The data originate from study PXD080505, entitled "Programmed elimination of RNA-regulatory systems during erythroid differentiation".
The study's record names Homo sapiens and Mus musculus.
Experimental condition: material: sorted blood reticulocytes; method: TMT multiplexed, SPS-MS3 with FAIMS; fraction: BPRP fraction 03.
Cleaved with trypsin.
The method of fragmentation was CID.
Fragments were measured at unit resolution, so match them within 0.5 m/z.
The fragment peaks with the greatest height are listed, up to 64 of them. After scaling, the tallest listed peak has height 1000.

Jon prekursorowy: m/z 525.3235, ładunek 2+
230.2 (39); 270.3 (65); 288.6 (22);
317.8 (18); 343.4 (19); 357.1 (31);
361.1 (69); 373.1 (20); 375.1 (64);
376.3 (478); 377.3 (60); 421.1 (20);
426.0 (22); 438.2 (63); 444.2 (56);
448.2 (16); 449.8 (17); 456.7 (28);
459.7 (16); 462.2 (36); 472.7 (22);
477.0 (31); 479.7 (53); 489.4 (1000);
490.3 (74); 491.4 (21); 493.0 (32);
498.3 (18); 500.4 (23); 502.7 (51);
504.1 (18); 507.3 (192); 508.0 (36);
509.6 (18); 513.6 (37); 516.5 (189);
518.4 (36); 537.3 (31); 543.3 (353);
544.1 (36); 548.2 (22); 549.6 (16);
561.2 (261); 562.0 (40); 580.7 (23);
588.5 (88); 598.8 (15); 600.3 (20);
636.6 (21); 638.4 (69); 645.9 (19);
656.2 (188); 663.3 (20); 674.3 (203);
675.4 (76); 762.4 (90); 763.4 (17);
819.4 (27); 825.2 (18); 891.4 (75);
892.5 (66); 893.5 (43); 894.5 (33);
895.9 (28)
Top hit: SSISSVLK[TMT6plex] 0.99
Mods: a TMT 6/10/11-plex tag on K8
Calculated mass: 1048.6331 Da
Intensity explained: 66%
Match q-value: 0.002
Order not shown by the fragments: S1-I3
Peak assignments: b4-H2O 357.1 | b4 375.1 | y1 376.3 | y1 13C 377.3 | b5-H2O 444.2 | b5 462.2 | y2 489.4 | y2 13C 490.3 | precursor-H2O++ 516.5 | b6-H2O 543.3 | b6-H2O 13C 544.1 | b6 561.2 | y3 588.5 | b7-H2O 656.2 | b7 674.3 | y5 762.4 | y5 13C 763.4